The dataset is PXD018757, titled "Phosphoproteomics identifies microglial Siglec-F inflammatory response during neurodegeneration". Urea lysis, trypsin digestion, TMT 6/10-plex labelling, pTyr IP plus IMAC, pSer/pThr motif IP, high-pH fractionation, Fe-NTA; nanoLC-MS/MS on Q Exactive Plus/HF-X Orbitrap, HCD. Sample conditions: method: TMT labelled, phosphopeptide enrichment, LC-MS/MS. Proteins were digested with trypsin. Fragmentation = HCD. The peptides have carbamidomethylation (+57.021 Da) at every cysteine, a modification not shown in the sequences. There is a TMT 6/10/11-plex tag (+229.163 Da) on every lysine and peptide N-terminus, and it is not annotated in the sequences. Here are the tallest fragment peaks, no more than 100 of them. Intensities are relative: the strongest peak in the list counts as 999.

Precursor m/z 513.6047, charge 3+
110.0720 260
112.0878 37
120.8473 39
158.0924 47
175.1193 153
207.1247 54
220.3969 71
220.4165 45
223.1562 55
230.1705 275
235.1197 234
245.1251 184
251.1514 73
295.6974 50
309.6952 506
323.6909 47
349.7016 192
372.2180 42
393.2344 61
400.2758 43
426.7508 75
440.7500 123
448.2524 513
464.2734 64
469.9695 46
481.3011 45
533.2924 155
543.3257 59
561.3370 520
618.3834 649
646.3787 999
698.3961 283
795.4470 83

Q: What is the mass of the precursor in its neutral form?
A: It comes to 1537.792 Da, via (m/z − 1.00728) × 3.

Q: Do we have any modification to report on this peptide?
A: Yes. Modification entry: phosphorylation on S3.

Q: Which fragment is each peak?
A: y1 175.1193, y4 448.2524, y5 561.3370, y6 698.3961, y6++ 349.7016, y7 795.4470, b1 393.2344, b2 464.2734, y1-NH3 158.0924, y2-NH3 245.1251, y5-H2O 543.3257, b3-H3PO4 533.2924, b4-H3PO4 646.3787, b6-H3PO4++ 440.7500, PH-CO internal 207.1247, HI-CO internal 223.1562, PH internal 235.1197, HI internal 251.1514, imm(H) 110.0720, imm(R-NH3) 112.0878, cleaved tag 230.1705

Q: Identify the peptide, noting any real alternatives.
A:
1) YAS[Phospho]LPHISVSR | 99%

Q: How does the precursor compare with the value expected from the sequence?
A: The calculated m/z comes out at 513.6025, for an error of +4.3 ppm.

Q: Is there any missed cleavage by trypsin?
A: It has none.